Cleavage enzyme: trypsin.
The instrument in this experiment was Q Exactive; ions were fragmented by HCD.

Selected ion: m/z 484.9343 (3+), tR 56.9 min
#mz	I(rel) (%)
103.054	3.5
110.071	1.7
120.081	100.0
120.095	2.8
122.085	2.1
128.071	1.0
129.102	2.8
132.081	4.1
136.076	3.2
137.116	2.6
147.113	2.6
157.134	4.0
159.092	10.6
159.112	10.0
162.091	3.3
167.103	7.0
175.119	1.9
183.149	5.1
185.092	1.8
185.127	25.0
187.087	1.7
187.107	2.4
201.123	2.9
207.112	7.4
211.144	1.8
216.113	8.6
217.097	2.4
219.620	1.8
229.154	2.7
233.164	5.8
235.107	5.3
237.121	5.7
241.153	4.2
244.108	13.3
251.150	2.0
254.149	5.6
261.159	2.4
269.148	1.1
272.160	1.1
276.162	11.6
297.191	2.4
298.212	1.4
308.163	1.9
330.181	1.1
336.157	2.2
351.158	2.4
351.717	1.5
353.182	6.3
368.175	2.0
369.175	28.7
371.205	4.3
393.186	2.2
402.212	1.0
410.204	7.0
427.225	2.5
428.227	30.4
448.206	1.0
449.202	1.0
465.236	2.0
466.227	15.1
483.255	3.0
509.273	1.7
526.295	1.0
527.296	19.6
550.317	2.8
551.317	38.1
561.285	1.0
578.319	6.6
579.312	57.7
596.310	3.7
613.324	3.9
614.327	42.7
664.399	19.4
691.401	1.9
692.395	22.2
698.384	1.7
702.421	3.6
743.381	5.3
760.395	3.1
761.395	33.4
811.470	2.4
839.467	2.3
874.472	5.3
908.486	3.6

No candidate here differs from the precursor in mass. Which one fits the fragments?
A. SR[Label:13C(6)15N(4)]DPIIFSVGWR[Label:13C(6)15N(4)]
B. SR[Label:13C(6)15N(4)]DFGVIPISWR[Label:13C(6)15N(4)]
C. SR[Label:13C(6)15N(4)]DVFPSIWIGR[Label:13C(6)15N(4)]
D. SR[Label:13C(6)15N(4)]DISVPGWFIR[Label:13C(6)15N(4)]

A
Matched b and y ions by option: 14 for A, 5 for B, 5 for C and 5 for D.

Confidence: 99%
Identified fragments: 120.08 [imm F], 159.09 [imm W], 159.11 [SV-28 internal], 183.15 [PI-28 internal], 185.09 [b3^2+], 185.13 [y1], 187.11 [SV internal], 207.11 [FS-28 internal], 211.14 [PI internal], 216.11 [GW-28 internal], 217.10 [FS-18 internal], 233.16 [IF-28 internal], 235.11 [FS internal], 237.12 [b2-17], 244.11 [GW internal], 254.15 [b2], 261.16 [IF internal], 369.18 [b3], 371.21 [y2], 428.23 [y3], 449.20 [b4-17], 466.23 [b4], 527.30 [y4], 551.32 [a5], 579.31 [b5], 614.33 [y5], 664.40 [a6], 692.40 [b6], 743.38 [y6-18], 761.40 [y6], 811.47 [a7], 839.47 [b7], 874.47 [y7], 908.49 [b8-18]